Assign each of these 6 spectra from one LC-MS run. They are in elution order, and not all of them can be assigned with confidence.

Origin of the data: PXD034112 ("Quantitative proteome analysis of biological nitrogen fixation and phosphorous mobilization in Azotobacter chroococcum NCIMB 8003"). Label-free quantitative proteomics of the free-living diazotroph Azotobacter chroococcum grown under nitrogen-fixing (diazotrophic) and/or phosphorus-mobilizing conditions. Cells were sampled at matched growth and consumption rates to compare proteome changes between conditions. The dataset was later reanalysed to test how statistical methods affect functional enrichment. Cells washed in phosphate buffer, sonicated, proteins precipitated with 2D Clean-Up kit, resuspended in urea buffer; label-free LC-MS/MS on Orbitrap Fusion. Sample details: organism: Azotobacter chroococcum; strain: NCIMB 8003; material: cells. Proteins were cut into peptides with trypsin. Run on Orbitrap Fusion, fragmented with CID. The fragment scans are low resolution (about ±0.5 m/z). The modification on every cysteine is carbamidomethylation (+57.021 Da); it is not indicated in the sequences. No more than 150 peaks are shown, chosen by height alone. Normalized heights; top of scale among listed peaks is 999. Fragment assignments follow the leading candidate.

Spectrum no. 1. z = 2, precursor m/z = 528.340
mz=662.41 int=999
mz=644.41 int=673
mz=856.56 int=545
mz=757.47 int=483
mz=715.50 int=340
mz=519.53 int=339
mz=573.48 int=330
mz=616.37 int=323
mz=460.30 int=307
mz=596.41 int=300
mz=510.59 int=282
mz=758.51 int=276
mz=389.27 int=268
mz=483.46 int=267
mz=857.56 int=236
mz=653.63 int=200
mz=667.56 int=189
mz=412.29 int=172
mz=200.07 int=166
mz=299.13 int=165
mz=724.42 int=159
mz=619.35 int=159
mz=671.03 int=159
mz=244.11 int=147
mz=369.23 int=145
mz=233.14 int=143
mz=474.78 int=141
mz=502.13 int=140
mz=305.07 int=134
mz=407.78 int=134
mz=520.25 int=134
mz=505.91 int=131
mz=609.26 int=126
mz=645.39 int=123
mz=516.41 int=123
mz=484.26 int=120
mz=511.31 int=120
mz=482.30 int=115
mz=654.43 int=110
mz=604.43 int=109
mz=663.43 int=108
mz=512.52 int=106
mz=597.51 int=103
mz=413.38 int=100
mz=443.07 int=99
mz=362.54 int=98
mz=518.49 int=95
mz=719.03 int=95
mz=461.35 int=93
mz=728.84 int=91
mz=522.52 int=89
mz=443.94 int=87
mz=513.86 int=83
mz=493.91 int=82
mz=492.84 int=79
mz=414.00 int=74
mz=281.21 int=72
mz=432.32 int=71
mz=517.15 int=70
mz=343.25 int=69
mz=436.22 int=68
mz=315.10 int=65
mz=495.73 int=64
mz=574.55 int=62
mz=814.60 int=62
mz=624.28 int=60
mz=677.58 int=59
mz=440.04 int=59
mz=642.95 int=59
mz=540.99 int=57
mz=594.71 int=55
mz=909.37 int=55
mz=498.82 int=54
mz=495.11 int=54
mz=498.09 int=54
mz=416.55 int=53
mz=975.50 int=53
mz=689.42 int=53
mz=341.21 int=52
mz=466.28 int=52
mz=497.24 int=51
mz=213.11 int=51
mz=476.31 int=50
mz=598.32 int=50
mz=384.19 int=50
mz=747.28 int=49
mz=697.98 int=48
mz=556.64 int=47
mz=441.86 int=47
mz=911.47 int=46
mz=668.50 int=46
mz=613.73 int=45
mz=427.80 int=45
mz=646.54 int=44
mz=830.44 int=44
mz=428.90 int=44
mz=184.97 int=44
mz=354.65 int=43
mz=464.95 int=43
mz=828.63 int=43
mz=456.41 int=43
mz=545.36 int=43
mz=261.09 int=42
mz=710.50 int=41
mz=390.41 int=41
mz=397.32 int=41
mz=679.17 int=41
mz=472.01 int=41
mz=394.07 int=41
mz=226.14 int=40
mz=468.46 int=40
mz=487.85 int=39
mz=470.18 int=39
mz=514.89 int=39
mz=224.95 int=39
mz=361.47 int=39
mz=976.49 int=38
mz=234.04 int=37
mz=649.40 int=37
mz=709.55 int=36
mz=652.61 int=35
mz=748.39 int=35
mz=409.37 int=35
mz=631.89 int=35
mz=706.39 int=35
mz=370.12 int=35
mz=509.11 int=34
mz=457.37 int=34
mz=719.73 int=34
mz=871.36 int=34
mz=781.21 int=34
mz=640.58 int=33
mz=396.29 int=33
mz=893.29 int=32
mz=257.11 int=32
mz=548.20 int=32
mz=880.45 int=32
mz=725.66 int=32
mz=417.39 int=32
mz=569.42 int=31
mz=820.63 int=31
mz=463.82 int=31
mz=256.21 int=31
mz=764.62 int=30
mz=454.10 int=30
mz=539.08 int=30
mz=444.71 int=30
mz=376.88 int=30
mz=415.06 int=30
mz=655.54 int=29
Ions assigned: y3 +NQK 389.27 | y4 +A 460.30 | y5 +I 573.48 | y6 +A 644.41 | y7 +L 757.47 | y8 +V 856.56 | b2 +AK 200.07 | b4 +VL 412.29 | b5 +A 483.46 | b6 +I 596.41 | b7 +A 667.56 | b3-H2O 281.21 | precursor-H2O²⁺ 519.53 | y3 iso1 390.41 | y4 iso1 461.35 | y5 iso1 574.55 | b6 iso1 597.51 | y6 iso1 645.39 | b7 iso1 668.50 | y7 iso1 758.51 | y8 iso1 857.56
Match: AKVLAIANQK (very high, 99%)

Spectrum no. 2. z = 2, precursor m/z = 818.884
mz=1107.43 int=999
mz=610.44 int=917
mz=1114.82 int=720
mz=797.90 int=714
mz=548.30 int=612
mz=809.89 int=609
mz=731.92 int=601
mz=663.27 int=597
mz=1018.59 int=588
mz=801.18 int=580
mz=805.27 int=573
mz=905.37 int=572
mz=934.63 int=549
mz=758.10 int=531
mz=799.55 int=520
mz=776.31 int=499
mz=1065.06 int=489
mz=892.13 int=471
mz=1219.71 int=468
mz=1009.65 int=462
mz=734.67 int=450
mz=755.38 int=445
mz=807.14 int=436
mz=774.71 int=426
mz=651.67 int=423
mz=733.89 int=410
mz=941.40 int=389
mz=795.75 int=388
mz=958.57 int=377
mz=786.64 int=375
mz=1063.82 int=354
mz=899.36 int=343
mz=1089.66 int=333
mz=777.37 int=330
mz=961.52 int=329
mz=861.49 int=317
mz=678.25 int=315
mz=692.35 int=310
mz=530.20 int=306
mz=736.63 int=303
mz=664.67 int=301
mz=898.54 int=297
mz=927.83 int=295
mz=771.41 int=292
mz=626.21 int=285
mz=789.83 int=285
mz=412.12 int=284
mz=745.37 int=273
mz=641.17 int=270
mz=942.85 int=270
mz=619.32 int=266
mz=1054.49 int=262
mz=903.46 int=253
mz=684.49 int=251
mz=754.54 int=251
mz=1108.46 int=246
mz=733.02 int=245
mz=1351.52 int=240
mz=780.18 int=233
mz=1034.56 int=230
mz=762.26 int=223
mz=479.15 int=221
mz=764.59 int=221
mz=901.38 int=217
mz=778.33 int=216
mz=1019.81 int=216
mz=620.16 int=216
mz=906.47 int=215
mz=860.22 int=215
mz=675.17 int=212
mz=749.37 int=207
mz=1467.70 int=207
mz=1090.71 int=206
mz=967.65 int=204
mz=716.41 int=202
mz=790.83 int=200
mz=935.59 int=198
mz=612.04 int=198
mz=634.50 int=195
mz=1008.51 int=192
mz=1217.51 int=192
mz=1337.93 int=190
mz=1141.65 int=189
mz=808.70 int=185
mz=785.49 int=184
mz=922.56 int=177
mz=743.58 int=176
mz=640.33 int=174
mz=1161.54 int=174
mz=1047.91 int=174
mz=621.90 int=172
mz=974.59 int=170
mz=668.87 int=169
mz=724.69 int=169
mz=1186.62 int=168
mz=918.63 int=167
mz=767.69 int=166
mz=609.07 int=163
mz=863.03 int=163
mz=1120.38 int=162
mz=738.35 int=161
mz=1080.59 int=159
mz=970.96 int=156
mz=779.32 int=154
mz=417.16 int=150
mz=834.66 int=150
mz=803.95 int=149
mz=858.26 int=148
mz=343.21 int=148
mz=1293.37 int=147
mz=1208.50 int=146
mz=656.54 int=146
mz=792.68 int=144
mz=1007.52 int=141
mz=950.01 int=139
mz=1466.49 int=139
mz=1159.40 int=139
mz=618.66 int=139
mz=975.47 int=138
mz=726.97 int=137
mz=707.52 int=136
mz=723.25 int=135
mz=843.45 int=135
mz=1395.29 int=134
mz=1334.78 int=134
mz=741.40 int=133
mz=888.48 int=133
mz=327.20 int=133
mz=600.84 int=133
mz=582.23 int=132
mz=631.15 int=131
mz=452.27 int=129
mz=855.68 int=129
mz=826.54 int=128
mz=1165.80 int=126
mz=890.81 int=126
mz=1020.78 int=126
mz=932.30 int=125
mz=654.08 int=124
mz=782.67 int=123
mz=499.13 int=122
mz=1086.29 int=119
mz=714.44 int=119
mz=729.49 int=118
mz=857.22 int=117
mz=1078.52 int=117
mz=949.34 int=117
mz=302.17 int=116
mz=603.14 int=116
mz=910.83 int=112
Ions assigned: y5 548.30 | y6 +D 663.27 | y7 +L 776.31 | y8 +E 905.37 | y9 +L 1018.59 | y12 +DAM(+15.99) 1351.52 | y13²⁺ +D 733.89 | precursor-H2O²⁺ 809.89 | y8 iso1 906.47
Match: AVDDAM(+15.99)LELDGTENK (very high, 99%)

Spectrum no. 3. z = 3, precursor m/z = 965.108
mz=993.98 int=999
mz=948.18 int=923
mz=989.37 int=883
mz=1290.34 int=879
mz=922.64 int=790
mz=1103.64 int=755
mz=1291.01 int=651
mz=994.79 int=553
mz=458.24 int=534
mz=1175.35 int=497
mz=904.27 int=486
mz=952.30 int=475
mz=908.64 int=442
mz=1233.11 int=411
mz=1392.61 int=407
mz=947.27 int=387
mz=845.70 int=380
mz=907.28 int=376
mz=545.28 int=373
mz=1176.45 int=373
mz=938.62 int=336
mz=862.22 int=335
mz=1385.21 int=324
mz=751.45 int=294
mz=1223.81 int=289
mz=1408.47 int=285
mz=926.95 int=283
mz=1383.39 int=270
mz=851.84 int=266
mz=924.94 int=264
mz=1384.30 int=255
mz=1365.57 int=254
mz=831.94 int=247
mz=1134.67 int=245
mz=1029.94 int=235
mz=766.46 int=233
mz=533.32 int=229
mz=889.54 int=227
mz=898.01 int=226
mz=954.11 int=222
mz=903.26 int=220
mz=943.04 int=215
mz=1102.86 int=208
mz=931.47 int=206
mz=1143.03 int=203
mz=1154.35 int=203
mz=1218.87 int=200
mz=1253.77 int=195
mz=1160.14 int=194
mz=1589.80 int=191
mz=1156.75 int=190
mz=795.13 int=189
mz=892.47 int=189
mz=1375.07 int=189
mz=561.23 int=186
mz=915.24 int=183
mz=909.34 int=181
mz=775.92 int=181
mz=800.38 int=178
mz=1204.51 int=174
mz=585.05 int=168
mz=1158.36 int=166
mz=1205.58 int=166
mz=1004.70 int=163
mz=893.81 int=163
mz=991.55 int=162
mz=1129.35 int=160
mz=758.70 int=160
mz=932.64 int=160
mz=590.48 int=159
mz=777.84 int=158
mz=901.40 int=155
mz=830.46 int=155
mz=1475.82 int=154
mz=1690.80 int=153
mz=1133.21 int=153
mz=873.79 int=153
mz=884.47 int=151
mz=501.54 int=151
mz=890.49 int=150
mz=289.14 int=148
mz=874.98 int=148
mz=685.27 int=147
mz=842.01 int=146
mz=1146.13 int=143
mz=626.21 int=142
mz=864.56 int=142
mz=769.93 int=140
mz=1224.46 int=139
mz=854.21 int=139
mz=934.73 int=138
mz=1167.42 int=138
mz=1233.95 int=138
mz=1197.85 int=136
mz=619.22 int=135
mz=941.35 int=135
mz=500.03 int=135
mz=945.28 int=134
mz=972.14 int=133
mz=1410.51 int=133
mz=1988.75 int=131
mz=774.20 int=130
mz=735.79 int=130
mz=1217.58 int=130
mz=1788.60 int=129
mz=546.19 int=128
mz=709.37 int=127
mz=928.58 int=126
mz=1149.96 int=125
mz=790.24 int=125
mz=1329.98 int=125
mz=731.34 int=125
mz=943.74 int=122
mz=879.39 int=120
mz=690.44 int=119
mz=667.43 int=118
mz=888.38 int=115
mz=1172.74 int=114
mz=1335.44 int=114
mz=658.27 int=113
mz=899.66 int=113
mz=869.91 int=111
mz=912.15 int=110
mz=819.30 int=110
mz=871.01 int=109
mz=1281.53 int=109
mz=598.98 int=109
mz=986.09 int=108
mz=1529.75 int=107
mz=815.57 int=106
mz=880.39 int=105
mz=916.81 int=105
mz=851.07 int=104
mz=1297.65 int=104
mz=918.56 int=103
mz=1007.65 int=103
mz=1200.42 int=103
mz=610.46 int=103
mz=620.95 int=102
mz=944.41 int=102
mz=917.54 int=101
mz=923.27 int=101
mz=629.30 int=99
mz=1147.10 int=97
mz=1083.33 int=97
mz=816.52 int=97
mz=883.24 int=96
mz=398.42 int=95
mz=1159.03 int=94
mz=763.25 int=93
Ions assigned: y4 458.24 | y5 +S 545.28 | y6 +I 658.27 | y9 +GCN 989.37 | y13 1392.61 | y18²⁺ 993.98 | y19²⁺ +A 1029.94 | y20²⁺ +F 1102.86 | y23²⁺ +DMQ 1290.34 | y24³⁺ +W 922.64 | b4 561.23 | b10 1204.51 | b12²⁺ +CH 751.45 | b15²⁺ +GCS 903.26 | b6-NH3 819.30 | a7 879.39 | b24³⁺ or b7 907.28 | b20²⁺ or y11 1175.35 | b10 iso1 1205.58
Match: KWDMQFAPSICHGCSVGCNISPGER (very high, 99%)

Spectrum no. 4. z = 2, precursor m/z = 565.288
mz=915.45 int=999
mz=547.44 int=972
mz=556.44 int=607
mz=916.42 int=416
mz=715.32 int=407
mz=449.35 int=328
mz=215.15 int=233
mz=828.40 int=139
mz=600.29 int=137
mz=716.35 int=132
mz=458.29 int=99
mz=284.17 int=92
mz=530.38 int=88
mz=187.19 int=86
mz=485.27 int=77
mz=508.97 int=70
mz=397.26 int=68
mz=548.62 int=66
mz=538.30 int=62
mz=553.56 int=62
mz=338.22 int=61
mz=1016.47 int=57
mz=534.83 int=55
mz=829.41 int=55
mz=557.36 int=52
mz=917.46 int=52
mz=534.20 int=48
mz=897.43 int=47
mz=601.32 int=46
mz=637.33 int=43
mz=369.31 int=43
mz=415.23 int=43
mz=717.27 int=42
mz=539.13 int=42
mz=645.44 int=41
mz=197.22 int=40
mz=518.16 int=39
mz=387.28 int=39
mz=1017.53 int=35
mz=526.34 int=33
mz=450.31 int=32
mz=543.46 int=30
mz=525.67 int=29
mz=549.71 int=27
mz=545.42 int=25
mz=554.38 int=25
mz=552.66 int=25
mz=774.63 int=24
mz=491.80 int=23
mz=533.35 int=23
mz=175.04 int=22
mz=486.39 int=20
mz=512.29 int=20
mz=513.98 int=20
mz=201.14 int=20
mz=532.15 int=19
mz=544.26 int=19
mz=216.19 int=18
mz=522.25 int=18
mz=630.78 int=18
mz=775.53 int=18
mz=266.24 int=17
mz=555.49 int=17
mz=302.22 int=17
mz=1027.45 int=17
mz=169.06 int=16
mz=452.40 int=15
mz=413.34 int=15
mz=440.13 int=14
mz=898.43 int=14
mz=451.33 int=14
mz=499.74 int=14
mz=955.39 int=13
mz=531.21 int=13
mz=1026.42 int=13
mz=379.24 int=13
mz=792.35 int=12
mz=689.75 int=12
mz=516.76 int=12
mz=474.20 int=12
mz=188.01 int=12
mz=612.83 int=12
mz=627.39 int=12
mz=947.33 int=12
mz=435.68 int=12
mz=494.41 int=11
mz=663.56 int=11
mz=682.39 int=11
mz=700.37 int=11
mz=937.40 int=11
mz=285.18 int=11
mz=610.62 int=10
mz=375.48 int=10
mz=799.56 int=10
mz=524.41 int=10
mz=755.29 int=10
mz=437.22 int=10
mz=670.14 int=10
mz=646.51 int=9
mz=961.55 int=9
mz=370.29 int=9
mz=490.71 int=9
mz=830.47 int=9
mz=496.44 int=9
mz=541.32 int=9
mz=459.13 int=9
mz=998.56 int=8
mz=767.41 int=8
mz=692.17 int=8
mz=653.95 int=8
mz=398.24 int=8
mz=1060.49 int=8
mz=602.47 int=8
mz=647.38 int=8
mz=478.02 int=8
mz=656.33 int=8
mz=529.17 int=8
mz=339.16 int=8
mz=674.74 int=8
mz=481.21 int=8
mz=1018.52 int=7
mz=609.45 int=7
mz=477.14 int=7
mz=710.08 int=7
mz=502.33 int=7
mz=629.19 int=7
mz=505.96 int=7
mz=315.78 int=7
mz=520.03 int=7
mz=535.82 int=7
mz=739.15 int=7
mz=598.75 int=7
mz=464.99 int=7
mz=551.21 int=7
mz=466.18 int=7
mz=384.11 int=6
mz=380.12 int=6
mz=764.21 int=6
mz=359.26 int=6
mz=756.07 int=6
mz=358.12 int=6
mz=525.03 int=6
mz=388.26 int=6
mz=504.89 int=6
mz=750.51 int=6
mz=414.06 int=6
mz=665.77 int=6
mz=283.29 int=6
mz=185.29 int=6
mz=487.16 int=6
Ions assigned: y1 +R 175.04 | y2 +Y 338.22 | y3 +F 485.27 | y4 +D 600.29 | y5 +D 715.32 | y6 +L 828.40 | y7 +S 915.45 | y7²⁺ 458.29 | y8 +T 1016.47 | b2 +LT 215.15 | b4 +SL 415.23 | b5 +D 530.38 | b6 +D 645.44 | y7-H2O 897.43 | y7-H2O²⁺ 449.35 | b2-H2O 197.22 | b3-H2O 284.17 | b4-H2O 397.26 | b5-H2O 512.29 | a2 187.19 | a4 387.28 | precursor-H2O²⁺ 556.44 | b4-H2O iso1 398.24 | y3 iso1 486.39 | b5 iso1 531.21 | y4 iso1 601.32 | b6 iso1 646.51 | y5 iso1 716.35 | y6 iso1 829.41 | y7-H2O iso1 898.43 | y7 iso1 916.42 | y8 iso1 1017.53
Match: LTSLDDFYR (moderate, 75%); or LTSIDDFYR (very low, 20%)
These differ only by I and L, which have the same mass.

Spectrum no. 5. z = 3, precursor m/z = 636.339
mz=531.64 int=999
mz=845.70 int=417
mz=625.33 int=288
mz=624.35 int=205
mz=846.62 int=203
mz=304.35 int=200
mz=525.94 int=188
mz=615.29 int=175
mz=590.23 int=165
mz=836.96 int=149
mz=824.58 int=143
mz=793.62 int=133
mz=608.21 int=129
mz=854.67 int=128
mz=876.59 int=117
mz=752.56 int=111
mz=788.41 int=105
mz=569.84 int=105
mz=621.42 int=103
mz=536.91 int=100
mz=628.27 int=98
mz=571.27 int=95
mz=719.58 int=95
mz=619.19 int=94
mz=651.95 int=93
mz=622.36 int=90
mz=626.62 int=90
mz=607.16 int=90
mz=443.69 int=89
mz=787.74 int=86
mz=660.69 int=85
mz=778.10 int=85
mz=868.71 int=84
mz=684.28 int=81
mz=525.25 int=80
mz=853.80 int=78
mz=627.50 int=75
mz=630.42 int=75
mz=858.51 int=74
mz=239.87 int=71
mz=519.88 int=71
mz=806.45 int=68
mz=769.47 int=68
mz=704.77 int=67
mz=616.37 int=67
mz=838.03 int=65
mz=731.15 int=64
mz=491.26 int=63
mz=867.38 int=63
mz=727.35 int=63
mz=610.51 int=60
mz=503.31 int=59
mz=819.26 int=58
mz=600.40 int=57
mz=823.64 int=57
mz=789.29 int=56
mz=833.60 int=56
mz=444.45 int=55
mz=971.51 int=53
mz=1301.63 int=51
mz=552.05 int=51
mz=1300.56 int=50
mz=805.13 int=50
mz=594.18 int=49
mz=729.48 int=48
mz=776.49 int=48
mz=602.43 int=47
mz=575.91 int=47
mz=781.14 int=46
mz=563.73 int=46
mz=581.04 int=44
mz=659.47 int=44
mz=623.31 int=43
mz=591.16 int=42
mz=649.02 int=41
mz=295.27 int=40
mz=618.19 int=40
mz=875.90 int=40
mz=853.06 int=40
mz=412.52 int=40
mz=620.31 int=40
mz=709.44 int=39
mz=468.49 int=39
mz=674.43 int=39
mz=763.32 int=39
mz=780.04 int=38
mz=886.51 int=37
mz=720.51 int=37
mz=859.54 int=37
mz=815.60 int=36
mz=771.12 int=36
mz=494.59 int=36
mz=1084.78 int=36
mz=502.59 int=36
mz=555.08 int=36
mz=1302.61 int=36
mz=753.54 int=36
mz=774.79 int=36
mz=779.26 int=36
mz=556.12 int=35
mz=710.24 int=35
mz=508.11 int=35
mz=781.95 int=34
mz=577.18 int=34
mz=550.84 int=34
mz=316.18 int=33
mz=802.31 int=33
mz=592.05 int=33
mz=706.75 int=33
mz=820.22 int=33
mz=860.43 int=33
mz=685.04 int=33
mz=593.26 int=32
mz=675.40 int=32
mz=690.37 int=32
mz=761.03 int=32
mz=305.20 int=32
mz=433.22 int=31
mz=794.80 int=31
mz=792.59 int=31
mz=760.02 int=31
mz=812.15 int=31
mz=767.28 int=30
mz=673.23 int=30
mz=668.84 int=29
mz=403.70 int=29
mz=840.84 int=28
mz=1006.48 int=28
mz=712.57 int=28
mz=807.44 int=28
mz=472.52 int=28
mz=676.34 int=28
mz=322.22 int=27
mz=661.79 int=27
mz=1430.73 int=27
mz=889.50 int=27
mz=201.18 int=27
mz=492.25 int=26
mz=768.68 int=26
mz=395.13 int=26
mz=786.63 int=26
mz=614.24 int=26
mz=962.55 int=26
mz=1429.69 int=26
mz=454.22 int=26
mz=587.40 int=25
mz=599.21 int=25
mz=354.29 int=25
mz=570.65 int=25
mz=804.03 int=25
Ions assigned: y2 +FR 322.22 | y4 +ER 607.16 | y12³⁺ 531.64 | y13³⁺ +D 569.84 | b2 +SL 201.18 | b3 +D 316.18 | b6 +AWR 729.48 | b8 +EL 971.51 | b11 +LSE 1300.56 | b12 +E 1429.69 | b13²⁺ +R 793.62 | y4²⁺ or y2-H2O 304.35 | y9²⁺ or y4-NH3 590.23 | b11 iso1 1301.63 | b12 iso1 1430.73
Match: SLDAWRELLSEERFR (very high, 99%)

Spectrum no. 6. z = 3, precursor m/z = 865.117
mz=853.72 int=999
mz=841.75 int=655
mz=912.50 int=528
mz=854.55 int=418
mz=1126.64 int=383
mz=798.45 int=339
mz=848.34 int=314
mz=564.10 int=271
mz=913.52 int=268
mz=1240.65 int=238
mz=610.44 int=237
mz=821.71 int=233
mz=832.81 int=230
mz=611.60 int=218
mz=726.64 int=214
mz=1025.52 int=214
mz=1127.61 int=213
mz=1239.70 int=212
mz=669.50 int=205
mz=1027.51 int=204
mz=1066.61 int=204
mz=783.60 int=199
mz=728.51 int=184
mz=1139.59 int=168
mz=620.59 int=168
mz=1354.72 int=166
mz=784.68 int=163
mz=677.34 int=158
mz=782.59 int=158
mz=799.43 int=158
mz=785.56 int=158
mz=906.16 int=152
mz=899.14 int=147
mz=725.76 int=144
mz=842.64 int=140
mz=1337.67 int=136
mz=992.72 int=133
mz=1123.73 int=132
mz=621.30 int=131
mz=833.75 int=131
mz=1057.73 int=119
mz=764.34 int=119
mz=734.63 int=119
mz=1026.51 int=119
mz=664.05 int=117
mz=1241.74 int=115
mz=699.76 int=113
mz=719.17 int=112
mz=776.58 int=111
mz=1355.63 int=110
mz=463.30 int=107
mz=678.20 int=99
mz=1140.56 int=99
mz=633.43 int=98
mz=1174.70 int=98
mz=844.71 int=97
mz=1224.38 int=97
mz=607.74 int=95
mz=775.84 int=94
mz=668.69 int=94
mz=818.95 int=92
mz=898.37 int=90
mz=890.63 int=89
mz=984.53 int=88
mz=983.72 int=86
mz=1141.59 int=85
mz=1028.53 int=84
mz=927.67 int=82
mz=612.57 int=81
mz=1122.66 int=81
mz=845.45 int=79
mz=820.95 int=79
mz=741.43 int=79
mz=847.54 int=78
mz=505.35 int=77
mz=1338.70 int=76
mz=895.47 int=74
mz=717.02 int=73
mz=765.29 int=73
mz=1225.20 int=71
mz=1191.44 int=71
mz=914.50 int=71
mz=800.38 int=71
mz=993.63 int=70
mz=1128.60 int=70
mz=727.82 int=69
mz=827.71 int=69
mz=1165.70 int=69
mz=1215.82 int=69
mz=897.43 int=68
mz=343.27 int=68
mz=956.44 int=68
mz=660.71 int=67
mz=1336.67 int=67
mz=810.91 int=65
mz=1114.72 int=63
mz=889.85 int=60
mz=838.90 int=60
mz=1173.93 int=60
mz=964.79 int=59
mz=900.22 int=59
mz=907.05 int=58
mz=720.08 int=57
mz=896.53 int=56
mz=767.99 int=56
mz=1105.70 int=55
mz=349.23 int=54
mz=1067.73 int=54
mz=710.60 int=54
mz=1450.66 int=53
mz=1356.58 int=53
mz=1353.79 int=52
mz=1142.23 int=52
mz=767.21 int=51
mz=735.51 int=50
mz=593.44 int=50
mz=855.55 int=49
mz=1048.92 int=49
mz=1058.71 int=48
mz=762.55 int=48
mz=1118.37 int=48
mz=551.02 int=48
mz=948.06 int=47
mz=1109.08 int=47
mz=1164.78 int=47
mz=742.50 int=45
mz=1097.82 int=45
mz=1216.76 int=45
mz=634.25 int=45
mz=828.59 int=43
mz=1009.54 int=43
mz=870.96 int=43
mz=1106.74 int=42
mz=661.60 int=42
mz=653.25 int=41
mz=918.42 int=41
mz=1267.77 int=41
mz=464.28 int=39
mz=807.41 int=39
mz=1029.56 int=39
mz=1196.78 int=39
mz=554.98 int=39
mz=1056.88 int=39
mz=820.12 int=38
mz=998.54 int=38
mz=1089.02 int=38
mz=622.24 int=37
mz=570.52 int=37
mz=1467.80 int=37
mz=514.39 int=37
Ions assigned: y3 +TTK 349.23 | y4 +N 463.30 | y5 +F 610.44 | y6 +M 741.43 | y7 +G 798.45 | y8 +N 912.50 | y9 +L 1025.52 | y10 +N 1139.59 | y11 +T 1240.65 | y11²⁺ 621.30 | y12 +N 1354.72 | y13 +I 1467.80 | y13²⁺ 734.63 | b3 +KLT 343.27 | b9 1027.51 | b10 +V 1126.64 | b10²⁺ 564.10 | b11 +I 1239.70 | b11²⁺ 620.59 | b12 +N 1353.79 | b12²⁺ 677.34 | b15²⁺ +TNL 841.75 | b18²⁺ +NGM 992.72 | y8-NH3 895.47 | y12-NH3 1337.67 | b9-H2O 1009.54 | b18-H2O²⁺ 983.72 | b22²⁺ or y22-H2O²⁺ 1224.38 | y4 iso1 464.28 | y6 iso1 742.50 | y7 iso1 799.43 | y8 iso1 913.52 | y9 iso1 1026.51 | b9 iso1 1028.53 | b10 iso1 1127.61 | y10 iso1 1140.56 | y11 iso1 1241.74 | y12-NH3 iso1 1338.70 | y12 iso1 1355.63
Match: KLTPENWSAVINTNLNGMFNTTK (very high, 99%)